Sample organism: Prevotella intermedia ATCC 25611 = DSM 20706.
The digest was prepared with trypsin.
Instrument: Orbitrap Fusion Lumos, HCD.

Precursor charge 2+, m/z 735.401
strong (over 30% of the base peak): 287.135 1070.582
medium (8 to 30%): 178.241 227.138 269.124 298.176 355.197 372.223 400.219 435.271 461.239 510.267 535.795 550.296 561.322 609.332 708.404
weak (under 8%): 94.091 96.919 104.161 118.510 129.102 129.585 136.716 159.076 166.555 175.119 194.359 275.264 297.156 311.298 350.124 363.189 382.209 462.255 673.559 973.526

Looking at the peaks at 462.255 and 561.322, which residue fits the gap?
Peak-to-peak difference 99.067; matches valine (V), residue mass 99.068.

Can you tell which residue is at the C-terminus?
Lysine, written K.

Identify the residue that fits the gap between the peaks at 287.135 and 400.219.
The two peaks differ by 113.084; this matches leucine or isoleucine (L/I), residue mass 113.084.

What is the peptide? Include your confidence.
SAAGLPAQNVVVSEK
Probability: 0.99
Also possible: none

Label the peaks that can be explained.
1070.582: y10
287.135: b4
372.223: a5
535.795: y10++
269.124: b4-H2O
510.267: int. PAQNV
400.219: b5
561.322: y5
609.332: int. PAQNVV
550.296: b7-H2O
973.526: y9
382.209: b5-H2O
462.255: y4
363.189: y3
159.076: b2
297.156: int. PAQ
129.102: y1-H2O

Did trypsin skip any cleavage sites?
No site was missed.